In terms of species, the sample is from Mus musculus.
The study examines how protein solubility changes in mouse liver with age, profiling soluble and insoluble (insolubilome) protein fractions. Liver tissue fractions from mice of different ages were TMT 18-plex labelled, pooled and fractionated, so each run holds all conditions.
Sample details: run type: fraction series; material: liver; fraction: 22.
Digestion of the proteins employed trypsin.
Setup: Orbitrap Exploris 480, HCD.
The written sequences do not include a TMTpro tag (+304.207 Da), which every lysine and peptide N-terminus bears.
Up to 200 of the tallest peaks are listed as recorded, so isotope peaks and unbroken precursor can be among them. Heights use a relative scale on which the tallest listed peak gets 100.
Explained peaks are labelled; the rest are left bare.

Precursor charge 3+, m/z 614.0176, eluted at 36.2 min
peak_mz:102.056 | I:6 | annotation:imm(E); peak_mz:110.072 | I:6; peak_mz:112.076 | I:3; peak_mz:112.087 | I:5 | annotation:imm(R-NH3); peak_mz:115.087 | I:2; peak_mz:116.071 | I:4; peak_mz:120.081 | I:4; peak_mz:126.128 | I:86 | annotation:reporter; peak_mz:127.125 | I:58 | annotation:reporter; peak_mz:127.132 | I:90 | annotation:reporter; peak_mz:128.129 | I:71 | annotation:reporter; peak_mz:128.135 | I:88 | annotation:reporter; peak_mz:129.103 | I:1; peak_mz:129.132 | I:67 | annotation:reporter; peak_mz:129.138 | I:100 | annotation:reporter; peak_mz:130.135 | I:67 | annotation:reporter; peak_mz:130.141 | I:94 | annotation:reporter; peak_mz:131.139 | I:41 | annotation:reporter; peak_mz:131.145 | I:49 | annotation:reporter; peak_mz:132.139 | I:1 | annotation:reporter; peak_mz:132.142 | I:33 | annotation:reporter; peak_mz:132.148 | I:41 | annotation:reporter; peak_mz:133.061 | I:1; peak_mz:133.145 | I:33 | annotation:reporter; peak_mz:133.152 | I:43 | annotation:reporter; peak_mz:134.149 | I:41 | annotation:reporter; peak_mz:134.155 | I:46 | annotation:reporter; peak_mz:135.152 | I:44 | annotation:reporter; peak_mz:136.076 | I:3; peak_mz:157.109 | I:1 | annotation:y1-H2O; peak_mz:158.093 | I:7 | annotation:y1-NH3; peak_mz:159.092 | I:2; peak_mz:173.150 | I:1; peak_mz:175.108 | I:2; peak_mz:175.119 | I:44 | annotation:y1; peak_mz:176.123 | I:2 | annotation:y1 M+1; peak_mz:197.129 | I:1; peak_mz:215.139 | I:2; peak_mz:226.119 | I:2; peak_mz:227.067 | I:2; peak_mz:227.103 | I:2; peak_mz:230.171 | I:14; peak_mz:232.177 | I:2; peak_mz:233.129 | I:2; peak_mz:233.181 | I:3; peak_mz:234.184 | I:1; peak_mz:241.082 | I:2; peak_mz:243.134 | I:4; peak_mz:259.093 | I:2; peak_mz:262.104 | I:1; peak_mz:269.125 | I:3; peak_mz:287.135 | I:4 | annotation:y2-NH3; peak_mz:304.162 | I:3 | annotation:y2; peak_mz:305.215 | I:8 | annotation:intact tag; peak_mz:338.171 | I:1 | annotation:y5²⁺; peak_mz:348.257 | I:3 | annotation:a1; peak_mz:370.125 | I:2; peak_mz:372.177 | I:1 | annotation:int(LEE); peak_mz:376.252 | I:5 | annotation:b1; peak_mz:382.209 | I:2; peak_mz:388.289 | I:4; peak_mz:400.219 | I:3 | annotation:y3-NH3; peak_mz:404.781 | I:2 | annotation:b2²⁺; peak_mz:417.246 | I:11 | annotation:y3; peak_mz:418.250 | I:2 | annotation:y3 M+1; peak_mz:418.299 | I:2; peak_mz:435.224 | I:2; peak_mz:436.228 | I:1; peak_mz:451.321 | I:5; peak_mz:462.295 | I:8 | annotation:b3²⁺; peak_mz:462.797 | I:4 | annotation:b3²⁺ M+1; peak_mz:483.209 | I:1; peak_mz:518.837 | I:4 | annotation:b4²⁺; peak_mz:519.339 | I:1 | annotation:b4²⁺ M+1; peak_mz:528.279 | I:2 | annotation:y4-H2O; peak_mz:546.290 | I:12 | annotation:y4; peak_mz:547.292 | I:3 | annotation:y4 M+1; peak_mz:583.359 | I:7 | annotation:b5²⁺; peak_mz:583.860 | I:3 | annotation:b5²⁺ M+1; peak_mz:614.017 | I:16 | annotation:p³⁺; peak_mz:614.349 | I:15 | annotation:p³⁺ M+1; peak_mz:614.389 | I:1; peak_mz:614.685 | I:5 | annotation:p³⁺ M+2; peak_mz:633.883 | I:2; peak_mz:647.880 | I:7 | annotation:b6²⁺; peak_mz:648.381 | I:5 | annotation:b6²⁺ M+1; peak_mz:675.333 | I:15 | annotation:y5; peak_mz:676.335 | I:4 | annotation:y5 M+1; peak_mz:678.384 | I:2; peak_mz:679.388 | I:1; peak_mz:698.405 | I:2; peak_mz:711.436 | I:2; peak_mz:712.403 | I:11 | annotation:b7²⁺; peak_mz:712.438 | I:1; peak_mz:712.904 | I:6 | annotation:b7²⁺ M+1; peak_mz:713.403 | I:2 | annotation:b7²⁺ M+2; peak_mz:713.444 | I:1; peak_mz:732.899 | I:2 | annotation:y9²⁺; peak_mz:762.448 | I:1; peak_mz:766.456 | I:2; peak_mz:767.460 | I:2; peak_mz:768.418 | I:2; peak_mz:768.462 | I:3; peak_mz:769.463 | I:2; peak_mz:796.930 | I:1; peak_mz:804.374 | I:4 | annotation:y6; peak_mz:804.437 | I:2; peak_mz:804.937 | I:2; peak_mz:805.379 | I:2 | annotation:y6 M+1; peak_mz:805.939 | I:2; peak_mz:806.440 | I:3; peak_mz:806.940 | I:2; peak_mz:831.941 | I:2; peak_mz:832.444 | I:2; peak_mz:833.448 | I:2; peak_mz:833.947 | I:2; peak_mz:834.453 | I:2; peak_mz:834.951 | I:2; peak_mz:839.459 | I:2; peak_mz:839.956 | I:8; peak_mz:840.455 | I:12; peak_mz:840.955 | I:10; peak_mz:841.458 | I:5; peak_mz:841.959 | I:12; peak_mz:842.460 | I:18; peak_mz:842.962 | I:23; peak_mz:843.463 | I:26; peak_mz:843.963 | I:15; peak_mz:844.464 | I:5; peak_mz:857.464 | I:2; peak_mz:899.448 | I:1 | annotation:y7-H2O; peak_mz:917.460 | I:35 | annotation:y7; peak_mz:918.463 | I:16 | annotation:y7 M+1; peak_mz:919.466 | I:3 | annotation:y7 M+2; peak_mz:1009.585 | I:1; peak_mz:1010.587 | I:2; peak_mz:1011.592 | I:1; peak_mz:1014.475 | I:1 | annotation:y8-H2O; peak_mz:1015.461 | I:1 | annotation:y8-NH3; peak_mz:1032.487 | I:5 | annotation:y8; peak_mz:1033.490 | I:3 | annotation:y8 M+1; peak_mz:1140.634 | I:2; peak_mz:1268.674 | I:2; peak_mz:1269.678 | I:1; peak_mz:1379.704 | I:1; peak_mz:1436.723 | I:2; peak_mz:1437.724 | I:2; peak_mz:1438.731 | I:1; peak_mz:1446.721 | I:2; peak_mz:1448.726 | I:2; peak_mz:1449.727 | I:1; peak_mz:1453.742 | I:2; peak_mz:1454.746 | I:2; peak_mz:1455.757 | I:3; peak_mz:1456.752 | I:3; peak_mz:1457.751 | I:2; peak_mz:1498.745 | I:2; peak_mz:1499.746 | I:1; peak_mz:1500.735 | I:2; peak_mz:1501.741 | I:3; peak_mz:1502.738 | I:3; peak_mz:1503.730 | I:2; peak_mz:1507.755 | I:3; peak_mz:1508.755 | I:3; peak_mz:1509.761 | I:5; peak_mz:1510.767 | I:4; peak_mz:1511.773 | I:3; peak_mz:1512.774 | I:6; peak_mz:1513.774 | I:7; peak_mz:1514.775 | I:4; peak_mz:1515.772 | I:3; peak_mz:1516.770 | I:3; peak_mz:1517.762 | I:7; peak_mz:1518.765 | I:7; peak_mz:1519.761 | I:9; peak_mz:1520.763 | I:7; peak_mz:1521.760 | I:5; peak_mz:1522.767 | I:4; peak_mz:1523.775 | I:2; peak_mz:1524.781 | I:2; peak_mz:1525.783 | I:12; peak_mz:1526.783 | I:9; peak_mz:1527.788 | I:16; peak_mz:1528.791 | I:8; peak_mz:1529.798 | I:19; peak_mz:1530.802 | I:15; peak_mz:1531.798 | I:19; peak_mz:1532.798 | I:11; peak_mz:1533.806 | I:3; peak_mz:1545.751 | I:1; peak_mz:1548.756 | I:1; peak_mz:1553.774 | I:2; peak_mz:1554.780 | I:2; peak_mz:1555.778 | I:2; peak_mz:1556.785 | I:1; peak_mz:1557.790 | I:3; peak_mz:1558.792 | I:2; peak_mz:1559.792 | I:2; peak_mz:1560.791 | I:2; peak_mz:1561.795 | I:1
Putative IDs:
- AKDLEEELER: very strong, 99%
Elemental formula: C67[13C]14H136N16[15N]4O27 | Monoisotopic mass: 1839.0235 Da | Share of listed intensity explained: 72% | Bond coverage: 9 of 9 | Source protein: Melanoma inhibitory activity protein 2 (Mia2, Q91ZV0) | Position in protein: 1030-1039 | Measured neutral mass: 1839.031 Da